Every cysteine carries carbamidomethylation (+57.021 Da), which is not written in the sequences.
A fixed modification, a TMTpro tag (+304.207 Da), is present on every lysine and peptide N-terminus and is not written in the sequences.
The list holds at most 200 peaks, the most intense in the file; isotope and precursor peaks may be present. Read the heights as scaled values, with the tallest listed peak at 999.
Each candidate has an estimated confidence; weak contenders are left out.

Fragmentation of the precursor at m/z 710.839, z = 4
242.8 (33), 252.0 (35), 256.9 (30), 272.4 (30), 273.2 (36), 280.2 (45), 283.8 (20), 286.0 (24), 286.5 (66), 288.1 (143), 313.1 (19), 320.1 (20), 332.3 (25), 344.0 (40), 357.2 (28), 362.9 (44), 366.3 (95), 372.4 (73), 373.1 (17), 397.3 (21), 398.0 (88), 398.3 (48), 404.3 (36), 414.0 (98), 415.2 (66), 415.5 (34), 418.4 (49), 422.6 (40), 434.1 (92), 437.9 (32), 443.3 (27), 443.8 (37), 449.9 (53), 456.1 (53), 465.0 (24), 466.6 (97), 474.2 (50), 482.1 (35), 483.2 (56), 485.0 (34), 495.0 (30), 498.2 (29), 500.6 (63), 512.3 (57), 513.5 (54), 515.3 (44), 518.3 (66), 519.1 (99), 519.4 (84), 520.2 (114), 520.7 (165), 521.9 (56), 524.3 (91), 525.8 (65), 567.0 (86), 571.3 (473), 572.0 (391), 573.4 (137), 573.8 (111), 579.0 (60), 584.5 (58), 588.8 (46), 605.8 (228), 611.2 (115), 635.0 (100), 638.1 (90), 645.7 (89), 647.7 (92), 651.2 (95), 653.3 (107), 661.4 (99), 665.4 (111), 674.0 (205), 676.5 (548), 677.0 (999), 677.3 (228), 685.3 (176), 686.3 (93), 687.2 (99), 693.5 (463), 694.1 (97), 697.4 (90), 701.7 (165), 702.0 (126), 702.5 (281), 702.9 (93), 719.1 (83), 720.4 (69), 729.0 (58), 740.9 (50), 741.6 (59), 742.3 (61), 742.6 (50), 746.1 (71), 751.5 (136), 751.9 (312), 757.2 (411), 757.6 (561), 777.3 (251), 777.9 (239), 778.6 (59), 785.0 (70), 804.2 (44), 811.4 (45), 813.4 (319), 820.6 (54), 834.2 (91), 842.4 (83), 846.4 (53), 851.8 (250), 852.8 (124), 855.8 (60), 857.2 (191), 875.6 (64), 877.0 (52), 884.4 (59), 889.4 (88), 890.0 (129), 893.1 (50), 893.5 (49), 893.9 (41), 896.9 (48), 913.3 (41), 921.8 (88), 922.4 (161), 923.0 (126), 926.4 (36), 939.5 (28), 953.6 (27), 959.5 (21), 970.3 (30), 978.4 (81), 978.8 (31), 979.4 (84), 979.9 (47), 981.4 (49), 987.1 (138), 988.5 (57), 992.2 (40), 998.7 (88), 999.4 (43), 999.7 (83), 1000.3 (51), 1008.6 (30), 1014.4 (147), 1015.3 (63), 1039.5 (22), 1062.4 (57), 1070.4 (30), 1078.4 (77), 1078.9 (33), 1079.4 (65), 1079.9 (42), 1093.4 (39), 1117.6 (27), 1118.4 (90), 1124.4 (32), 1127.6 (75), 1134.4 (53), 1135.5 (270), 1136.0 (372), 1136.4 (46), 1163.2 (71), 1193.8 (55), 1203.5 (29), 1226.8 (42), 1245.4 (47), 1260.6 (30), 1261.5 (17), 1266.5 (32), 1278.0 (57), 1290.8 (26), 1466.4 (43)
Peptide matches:
- VSHSNPLGNDNNCENAQNPGELR (confidence 0.99)
Matched intensity: 19%
Bonds covered: 14 of 22
From protein: Lipoprotein (KY5_1924c, A0A291Q5Q7)
Position in protein: 93-115
Taxon: Streptomyces formicae
Stretches of unproven order: S2-P6, G8-N9, D10-N11, G20-E21, L22-R23
Marked peaks:
m/z 288.1: y2 +LR
m/z 474.2: y4 +GE
m/z 571.3: y5 +P
m/z 685.3: y6 +N
m/z 813.4: y7 +Q
m/z 884.4: y8 +A
m/z 1127.6: y10 +EN
m/z 701.7: y12 2+ +NC
m/z 404.3: b1 +V
m/z 926.4: b6
m/z 1039.5: b7 +L
m/z 520.2: b7 2+
m/z 605.8: b9 2+ +GN
m/z 777.3: b12 2+ +DNN
m/z 857.2: b13 2+ +C
m/z 922.4: b14 2+ +E
m/z 979.4: b15 2+ +N
m/z 1014.4: b16 2+ +A
m/z 1136.0: b18 2+ +QN
m/z 697.4: b4-H2O
m/z 686.3: y6 isotope

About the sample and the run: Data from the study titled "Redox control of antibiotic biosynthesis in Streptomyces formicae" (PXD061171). organism=Streptomyces formicae. Sample details: material: whole-cell biomass; medium: SFM agar; time: 5 days growth. Protease for the digest: trypsin. Acquisition: CID on Orbitrap Eclipse. Expect fragment mass errors of up to 0.5 m/z.